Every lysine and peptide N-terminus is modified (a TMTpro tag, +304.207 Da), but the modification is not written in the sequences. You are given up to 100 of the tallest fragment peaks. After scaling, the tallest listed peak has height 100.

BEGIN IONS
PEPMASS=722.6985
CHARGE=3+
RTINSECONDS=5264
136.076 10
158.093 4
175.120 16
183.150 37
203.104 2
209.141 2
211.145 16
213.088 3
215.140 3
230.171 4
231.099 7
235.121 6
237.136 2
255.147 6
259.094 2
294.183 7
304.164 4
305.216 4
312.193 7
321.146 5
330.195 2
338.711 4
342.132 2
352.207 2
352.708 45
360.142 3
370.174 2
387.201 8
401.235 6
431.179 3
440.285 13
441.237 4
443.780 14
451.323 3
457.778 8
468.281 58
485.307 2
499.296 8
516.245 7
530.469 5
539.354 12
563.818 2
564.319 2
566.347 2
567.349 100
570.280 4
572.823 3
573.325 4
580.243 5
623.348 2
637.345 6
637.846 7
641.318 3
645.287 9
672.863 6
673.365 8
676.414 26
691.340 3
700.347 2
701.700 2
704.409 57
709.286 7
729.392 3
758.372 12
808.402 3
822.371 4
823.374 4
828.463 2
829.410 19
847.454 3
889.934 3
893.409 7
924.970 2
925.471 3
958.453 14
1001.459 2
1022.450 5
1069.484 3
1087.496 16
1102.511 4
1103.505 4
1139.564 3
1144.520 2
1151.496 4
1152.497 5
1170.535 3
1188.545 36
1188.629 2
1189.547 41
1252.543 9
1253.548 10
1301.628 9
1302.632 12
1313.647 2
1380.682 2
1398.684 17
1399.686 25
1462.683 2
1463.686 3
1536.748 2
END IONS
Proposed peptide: YVHPLTEEAIEEM(+15.99)ER - near certain
Elemental formula: C88[13C]7H149N21[15N]2O32S
Share of listed intensity explained: 87%
Backbone bonds with an ion: 13 of 14
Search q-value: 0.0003
Measured neutral mass: 2165.074 Da
Order not shown by the fragments: E12-M13
Fragment assignments:
136.076 immonium Y
158.093 y1-17
175.120 y1
183.150 int. PL-28
203.104 int. TE-28
209.141 int. VH-28
211.145 int. PL
213.088 int. TE-18
215.140 int. LT
231.099 int. TE
235.121 int. HP
237.136 int. VH
259.094 int. EE
294.183 int. PLT-18
304.164 y2
305.216 whole tag
312.193 int. PLT
342.132 int. TEE-18
352.708 b3(2+)
360.142 int. TEE
387.201 y3-64
401.235 b4(2+)
431.179 int. TEEA
440.285 a1
441.237 int. PLTE
457.778 b5(2+)
468.281 b1
499.296 b6-18(2+)
516.245 y4-64
539.354 a2
563.818 b7-18(2+)
564.319 b7-18(2+) isotope
567.349 b2
570.280 int. PLTEE
572.823 b7(2+)
580.243 y4
637.345 b8(2+)
637.846 b8(2+) isotope
641.318 int. PLTEEA
645.287 y5-64
672.863 b9(2+)
673.365 b9(2+) isotope
676.414 a3
704.409 b3
709.286 y5
758.372 y6-64
822.371 y6
829.410 y7-64
893.409 y7
958.453 y8-64
1022.450 y8
1087.496 y9-64
1151.496 y9
1152.497 y9 isotope
1188.545 y10-64
1189.547 y10-64 isotope
1252.543 y10
1253.548 y10 isotope
1301.628 y11-64
1302.632 y11-64 isotope
1398.684 y12-64
1399.686 y12-64 isotope
1462.683 y12
1463.686 y12 isotope

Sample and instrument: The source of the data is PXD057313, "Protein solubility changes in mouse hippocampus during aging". Organism of origin: Mus musculus. The sample: run type: fraction series; material: hippocampus; fraction: 27. Proteolytic enzyme: trypsin. How were the spectra acquired? On Orbitrap Exploris 480, using HCD.